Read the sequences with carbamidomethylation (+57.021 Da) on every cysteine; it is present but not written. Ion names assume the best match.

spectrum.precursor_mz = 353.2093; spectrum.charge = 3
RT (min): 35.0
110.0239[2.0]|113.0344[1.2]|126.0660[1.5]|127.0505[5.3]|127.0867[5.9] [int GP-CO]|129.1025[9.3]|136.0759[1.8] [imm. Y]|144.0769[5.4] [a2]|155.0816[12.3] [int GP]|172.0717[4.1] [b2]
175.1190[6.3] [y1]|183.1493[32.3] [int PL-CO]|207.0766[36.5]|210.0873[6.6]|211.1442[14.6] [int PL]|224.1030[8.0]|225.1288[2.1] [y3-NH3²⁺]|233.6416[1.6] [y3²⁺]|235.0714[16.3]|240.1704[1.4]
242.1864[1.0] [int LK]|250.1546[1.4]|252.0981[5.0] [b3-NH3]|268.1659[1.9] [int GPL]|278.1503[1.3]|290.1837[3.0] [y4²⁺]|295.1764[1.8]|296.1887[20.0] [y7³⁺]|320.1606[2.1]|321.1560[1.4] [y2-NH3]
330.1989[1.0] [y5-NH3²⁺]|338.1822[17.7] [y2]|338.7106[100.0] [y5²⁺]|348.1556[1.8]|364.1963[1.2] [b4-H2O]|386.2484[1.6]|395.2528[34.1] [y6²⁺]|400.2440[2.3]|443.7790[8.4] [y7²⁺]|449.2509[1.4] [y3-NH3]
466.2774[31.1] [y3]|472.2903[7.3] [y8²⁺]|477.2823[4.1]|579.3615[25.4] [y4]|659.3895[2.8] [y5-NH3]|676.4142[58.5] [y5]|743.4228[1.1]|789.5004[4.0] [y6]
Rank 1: NGPLPLKYR
Estimated confidence: 99%
Calculated mass: 1056.6080 Da
Intensity explained: 80%
Bonds covered: 8 of 8
Order not fixed by the main ion series: none

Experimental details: The sample was sourced from Homo sapiens. Proteolysis was carried out with trypsin. Fragmentation by HCD.